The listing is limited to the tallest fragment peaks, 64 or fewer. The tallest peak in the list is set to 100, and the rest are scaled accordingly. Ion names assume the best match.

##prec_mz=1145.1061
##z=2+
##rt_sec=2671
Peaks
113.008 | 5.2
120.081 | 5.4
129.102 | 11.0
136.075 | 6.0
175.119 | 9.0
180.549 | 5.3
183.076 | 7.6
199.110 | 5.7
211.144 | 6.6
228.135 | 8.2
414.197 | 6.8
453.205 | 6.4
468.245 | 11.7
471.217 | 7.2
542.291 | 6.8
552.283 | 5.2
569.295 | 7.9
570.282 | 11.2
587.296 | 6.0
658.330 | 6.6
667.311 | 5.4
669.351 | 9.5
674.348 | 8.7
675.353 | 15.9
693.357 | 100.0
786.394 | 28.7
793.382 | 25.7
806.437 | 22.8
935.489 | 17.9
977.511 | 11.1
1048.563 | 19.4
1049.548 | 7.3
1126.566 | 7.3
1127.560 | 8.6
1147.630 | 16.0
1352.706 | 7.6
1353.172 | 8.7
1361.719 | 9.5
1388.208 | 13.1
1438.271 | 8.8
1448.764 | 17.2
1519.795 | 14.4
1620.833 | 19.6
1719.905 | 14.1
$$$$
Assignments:
ion	m/z
y4	468.245
y6	693.357
y7	806.437
y8	935.489
y9	1048.563
y10	1147.630
y12	1361.719
y13	1448.764
y14	1519.795
y15	1620.833
y16	1719.905
b3	228.135
b5	471.217
b6	570.282
b7	669.351
y6-H2O	675.353
b5-H2O	453.205
b6-H2O	552.283
a2	129.102
a6	542.291
internal-IP	211.144
internal-VAQD	414.197
Imm-Y	136.075
Possible identities: {"GVAQDVVTASDVVLEIPQYGTK": "99%"}
Modifications: none | Share of listed intensity explained: 65% | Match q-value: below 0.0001

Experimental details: Species listed for the study: Cellulophaga lytica and Pseudosulfitobacter pseudonitzschiae. The protein sample was treated with trypsin for digestion. Peptides were fragmented with HCD and the spectra were recorded on Orbitrap Exploris 480.